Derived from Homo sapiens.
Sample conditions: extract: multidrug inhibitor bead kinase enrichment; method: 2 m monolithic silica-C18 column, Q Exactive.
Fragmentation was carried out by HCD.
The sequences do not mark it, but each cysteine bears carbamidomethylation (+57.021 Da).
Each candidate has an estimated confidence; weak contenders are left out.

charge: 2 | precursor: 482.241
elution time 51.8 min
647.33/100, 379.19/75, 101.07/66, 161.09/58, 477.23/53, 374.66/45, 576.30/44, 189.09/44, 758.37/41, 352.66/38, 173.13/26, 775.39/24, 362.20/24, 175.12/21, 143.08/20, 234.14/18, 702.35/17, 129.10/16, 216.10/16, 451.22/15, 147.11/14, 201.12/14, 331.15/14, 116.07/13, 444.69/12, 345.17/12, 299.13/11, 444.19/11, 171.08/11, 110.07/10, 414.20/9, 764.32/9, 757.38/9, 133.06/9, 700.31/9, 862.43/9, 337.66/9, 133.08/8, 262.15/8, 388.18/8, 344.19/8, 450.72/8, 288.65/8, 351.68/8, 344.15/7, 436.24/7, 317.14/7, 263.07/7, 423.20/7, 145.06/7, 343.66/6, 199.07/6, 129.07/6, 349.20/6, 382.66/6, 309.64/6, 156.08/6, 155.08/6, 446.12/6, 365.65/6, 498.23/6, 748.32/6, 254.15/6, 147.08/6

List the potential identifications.
TSQAVDQSK
Chance of being right: 0.99

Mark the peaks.
mz,ion
101.07,Imm-Q
129.10,y_1-H2O
147.11,y_1
161.09,a_2
171.08,b_2-H2O
189.09,b_2
216.10,int. SQ
234.14,y_2
288.65,y_5^2
299.13,b_3-H2O
317.14,b_3
344.19,y_3-H2O
345.17,y_3-NH3
362.20,y_3
379.19,y_7-H2O^2
388.18,b_4
414.20,int. QAVD
423.20,y_8-NH3^2
477.23,y_4
576.30,y_5
647.33,y_6
757.38,y_7-H2O
758.37,y_7-NH3
775.39,y_7
862.43,y_8

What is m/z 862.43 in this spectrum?
That's y_8 at m/z 862.43, in other words the last 8 residues (SQAVDQSK), charge 1+.

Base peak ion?
The ion y_6 gives the peak at m/z 647.33; it corresponds to the last 6 residues (AVDQSK), charge 1+.

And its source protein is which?
Conserved oligomeric Golgi complex subunit 7 (COG7, P83436), residues 197 to 205.

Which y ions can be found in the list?
y1, y2, y3, y4, y5, y6, y7 and y8.